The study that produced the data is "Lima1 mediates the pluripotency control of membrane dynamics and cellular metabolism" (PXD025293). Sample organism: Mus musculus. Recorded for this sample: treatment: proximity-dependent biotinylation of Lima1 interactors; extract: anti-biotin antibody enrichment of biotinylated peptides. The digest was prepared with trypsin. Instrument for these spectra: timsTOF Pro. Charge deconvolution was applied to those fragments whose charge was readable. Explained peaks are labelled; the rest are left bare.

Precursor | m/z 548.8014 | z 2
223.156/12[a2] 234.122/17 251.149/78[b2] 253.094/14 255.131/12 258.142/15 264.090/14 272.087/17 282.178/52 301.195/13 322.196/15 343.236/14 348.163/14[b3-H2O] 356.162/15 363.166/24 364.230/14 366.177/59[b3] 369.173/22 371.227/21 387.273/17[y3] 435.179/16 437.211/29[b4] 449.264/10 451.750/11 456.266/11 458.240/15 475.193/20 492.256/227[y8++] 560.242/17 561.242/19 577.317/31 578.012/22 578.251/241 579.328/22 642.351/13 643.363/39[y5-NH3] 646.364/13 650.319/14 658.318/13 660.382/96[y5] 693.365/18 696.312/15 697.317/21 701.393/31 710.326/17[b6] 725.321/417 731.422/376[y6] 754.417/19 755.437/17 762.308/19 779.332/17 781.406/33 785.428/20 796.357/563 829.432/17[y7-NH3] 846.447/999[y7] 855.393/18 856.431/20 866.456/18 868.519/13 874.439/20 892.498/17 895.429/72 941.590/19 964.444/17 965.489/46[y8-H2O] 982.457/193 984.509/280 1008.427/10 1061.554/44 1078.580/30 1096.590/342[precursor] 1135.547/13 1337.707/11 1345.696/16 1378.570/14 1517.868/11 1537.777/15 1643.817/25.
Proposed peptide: LHDALC[Carbamidomethyl]VIR, 65%; or IHDALC[Carbamidomethyl]VIR, 30%
The sequence fits with Ile and with Leu.
Measured neutral mass: 1095.588 Da